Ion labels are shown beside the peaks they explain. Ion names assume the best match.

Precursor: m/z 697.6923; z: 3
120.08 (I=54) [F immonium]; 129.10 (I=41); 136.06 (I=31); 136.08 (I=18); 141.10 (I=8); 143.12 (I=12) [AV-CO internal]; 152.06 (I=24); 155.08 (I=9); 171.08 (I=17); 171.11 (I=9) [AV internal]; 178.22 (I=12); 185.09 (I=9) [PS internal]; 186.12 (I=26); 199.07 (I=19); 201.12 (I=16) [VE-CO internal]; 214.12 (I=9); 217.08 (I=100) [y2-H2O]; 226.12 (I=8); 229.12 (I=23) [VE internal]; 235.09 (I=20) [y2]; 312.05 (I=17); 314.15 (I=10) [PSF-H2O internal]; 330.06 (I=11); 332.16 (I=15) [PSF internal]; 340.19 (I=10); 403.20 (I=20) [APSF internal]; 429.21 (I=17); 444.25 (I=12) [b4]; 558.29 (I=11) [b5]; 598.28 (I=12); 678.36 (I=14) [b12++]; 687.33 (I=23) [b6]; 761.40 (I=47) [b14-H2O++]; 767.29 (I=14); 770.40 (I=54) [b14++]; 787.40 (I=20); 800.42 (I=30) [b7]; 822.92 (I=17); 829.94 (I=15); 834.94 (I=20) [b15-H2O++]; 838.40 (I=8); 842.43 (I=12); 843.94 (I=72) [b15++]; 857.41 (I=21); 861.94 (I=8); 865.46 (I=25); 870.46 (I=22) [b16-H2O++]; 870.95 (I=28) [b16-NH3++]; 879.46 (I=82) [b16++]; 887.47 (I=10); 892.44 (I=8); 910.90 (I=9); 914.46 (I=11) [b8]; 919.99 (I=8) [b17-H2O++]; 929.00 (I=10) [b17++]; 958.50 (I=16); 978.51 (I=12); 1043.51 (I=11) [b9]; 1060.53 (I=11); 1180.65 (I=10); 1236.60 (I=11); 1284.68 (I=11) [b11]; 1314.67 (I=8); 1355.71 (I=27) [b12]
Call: SDKLNEINEKIAPSFAVES [99%]
PTMs: none; Chemical formula: C91H147N23O33; Theoretical neutral mass: 2090.0532 Da; Explained intensity: 60%; Cleavages seen: 12 of 18; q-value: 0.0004; Source protein: Carbamoyl-phosphate synthase [ammonia], mitochondrial (CPS1, P31327); Residues: 551-569; Taxon: Homo sapiens; Residues the ladder does not order: S1-L4, K10-I11, P13-S14, E18-S19

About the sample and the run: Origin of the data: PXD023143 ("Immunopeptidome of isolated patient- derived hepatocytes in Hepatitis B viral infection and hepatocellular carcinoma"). The material is from Homo sapiens. Enzyme: none (no digestion step). Fragment spectra were generated by HCD and measured on Orbitrap Fusion Lumos.